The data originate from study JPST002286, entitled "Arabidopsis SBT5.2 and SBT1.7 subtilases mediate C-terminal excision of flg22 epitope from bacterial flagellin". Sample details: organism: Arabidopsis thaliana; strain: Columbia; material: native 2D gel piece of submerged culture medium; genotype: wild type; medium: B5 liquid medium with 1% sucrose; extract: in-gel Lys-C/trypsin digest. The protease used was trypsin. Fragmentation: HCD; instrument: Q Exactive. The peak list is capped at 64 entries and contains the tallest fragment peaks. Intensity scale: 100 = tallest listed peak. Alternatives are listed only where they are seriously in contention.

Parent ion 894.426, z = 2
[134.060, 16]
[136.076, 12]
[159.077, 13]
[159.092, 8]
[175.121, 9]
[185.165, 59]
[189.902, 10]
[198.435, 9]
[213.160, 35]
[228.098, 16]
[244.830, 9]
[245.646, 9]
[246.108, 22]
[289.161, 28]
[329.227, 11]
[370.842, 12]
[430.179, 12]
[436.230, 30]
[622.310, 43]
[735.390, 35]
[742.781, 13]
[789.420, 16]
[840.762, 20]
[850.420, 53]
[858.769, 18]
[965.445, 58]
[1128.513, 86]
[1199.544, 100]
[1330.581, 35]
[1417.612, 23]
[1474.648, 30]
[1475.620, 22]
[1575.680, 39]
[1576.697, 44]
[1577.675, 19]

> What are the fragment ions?
175.121	y1
289.161	y3
436.230	y4
622.310	y5
735.390	y6
850.420	y7
965.445	y8
1128.513	y9
1199.544	y10
1330.581	y11
1417.612	y12
1474.648	y13
1575.680	y14
213.160	b2
185.165	a2
159.077	int. TG
228.098	int. TGS-18
246.108	int. TGS
136.076	imm(Y)
159.092	imm(W)
1576.697	y14 iso1

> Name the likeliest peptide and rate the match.
LVTGSMAYDDIWFGGR
Confidence: firm

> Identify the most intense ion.
m/z: 1199.544 | Ion: y10 | Description: the last 10 residues (AYDDIWFGGR), charge 1+

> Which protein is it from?
Amidase family protein (At5g07360, F4K6N3, Arabidopsis thaliana), residues 319 to 334; it is shared, with other genes numbering 4.

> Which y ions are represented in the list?
y1, y3, y4, y5, y6, y7, y8, y9, y10, y11, y12, y13 and y14.

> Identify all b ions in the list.
b2.